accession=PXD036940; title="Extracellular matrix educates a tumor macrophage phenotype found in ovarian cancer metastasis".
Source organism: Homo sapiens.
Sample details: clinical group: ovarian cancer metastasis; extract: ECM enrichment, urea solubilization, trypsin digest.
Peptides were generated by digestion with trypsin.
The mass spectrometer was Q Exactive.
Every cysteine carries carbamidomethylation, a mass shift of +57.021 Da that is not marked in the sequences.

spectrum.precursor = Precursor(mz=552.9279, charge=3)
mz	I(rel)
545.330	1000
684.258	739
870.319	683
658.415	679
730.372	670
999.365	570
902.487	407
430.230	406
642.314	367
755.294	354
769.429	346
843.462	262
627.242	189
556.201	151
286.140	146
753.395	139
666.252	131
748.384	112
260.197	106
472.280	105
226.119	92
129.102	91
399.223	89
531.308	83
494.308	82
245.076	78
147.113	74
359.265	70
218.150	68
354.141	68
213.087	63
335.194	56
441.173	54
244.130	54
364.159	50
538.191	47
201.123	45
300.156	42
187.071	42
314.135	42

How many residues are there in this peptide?
Residue count: 16.

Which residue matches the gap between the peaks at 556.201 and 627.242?
Observed 71.041, residue mass 71.037, matched to alanine (A).

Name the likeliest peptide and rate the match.
TDHSDAGADELGEVIK
Confidence in the match: 99%

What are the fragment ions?
y1-H2O (129.10); y1 (147.11); internal DA (187.07); internal DE (245.08); y2 (260.20); internal GEV (286.14); internal ELG (300.16); b3 (354.14); y3 (359.27); internal LGEV (399.22); b4 (441.17); b5-H2O (538.19); y5 (545.33); b5 (556.20); b6 (627.24); y6 (658.42); b7-H2O (666.25); b7 (684.26); b8 (755.29); b9 (870.32); y8 (902.49); b10 (999.37)

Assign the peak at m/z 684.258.
It is b7 at m/z 684.258: the first 7 residues (TDHSDAG), charge 1+.

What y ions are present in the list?
y1, y2, y3, y5, y6 and y8.